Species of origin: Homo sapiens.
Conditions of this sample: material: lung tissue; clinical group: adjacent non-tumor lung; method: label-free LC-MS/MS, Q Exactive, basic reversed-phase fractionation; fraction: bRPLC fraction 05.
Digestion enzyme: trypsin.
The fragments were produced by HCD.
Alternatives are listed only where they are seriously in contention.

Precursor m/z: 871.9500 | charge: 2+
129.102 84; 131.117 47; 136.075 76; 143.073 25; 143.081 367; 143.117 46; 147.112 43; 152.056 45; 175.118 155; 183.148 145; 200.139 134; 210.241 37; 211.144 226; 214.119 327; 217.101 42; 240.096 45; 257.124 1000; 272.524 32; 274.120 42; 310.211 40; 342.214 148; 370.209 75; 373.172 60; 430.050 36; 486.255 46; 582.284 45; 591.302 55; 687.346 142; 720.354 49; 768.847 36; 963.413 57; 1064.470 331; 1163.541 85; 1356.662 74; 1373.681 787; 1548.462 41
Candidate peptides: {"(+43.01)-VNIPLVTNEEC(+57.02)QKR": "99%"}
Modifications: carbamylation on the N-terminus and carbamidomethylation on C11; Molecular formula: C72H123N23O25S; Calculated monoisotopic mass: 1741.8781 Da; Mass error: +4.2 ppm; Intensity explained: 76%; Precursor neutral mass: 1741.885 Da; Stretches of unproven order: P4-L5, N8-E9, C11-K13
Annotated peaks:
- 257.124: b(2)+
- 1373.681: y(11)+
- 143.081: b(1)+
- 1064.470: y(8)+
- 211.144: IP internal
- 175.118: y(1)+
- 342.214: a(3)+
- 183.148: IP-CO internal
- 687.346: y(11)++
- 1163.541: y(9)+
- 370.209: b(3)+
- 1356.662: y(11)-NH3+
- 963.413: y(7)+
- 591.302: y(4)+
- 720.354: y(5)+
- 582.284: y(9)++
- 240.096: b(2)-NH3+
- 310.211: PLV internal